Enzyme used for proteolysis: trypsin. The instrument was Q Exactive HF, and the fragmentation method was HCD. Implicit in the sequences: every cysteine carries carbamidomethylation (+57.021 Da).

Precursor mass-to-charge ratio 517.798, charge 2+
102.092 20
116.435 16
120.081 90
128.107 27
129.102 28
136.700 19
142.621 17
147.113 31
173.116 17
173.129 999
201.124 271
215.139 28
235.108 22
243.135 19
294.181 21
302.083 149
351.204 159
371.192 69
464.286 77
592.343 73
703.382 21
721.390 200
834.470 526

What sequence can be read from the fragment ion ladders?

Precursor at m/z 517.798 and 2+, hence neutral mass 1033.581 Da.

y series, read from the C-terminus, beginning at water plus a proton (19.018):
y1 147.113: +128.095 = K
y2 294.181: +147.068 = F
y3 351.204: +57.023 = G
y4 464.286: +113.082 = L/I
y5 592.343: +128.057 = Q
y6 721.390: +129.047 = E
y7 834.470: +113.080 = L/I
From the last y ion to the whole peptide (MH+): 200.12 = perhaps L/I + S, or T + V (order unknown)

Putting the steps together: [200.12]LEQLGFK. This is not a full sequence. L is written for L/I.

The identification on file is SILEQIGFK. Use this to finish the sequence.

- SI: calculated 200.116, observed 200.12
Whole peptide: calculated 1033.581 Da, measured 1033.581.

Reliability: confident, 99%
Fragment ions: 120.08 [imm. F], 129.10 [y1-H2O], 147.11 [y1], 173.13 [a2], 201.12 [b2], 215.14 [int. LE-CO], 243.14 [int. LE], 294.18 [y2], 351.20 [y3], 371.19 [int. LEQ], 464.29 [y4], 592.34 [y5], 703.38 [y6-H2O], 721.39 [y6], 834.47 [y7]